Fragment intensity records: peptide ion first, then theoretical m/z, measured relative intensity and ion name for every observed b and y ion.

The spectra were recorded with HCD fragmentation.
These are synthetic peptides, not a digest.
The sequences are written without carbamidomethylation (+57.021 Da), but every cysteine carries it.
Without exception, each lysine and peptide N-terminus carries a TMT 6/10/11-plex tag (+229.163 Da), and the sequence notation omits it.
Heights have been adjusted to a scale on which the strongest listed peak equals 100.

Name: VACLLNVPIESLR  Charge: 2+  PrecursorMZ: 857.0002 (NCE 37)
175.119|61 <y1>;
288.203|10 <y2>;
329.239|100 <b1>;
375.235|53 <y3>;
400.276|52 <b2>;
504.278|9 <y4>;
560.306|61 <b3>;
617.362|3 <y5>;
673.390|56 <b4>;
714.414|59 <y6>;
786.474|42 <b5>;
813.483|17 <y7>;
900.517|77 <b6>;
927.526|29 <y8>;
999.586|55 <b7>;
1040.610|29 <y9>;
1153.694|17 <y10>;
1209.723|3 <b9>;
1313.725|24 <y11>;
1338.765|3 <b10>;
1384.762|58 <y12>;
1425.797|1 <b11>;
1538.881|5 <b12>

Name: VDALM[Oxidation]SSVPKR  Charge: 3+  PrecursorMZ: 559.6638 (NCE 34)
175.119|35 <y1>;
315.218|27 <y3²⁺>;
329.239|20 <b1>;
364.753|14 <y4²⁺>;
408.269|23 <y5²⁺>;
444.266|56 <b2>;
451.785|16 <y6²⁺>;
515.303|100 <b3>;
581.844|4 <y8²⁺>;
617.363|16 <y9²⁺>;
628.387|43 <b4>;
629.430|26 <y3>;
674.876|9 <y10²⁺>;
751.936|7 <b10²⁺>;
775.422|6 <b5>;
815.530|3 <y5>;
902.562|6 <y6>;
949.486|4 <b7>

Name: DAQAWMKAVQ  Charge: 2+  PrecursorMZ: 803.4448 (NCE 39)
147.076|15 <y1>;
246.145|3 <y2>;
345.197|100 <b1>;
416.234|47 <b2>;
544.293|84 <b3>;
615.330|74 <b4>;
631.350|25 <y9²⁺>;
645.357|74 <b7²⁺>;
674.440|22 <y4>;
680.876|49 <b8²⁺>;
730.410|18 <b9²⁺>;
801.409|49 <b5>;
805.480|18 <y5>;
932.450|26 <b6>;
991.560|12 <y6>;
1062.597|10 <y7>;
1190.655|2 <y8>;
1261.693|4 <y9>

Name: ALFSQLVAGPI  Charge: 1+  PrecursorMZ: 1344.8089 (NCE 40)
229.155|7 <y2>;
286.176|2 <y3>;
301.207|100 <b1>;
414.291|96 <b2>;
561.360|64 <b3>;
648.392|57 <b4>;
776.450|79 <b5>;
889.534|23 <b6>;
988.603|5 <b7>

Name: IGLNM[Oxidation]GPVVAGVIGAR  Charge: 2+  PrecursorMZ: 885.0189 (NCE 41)
175.119|75 <y1>;
246.156|5 <y2>;
303.178|20 <y3>;
343.254|75 <b1>;
400.276|100 <b2>;
416.262|16 <y4>;
469.793|1 <y10²⁺>;
498.303|2 <y11²⁺>;
513.360|50 <b3>;
515.330|8 <y5>;
572.352|20 <y6>;
627.403|68 <b4>;
643.389|26 <y7>;
742.457|17 <y8>;
774.438|9 <b5>;
831.460|20 <b6>;
841.525|5 <y9>;
938.578|33 <y10>;
995.600|65 <y11>;
1027.581|5 <b8>;
1254.708|2 <b11>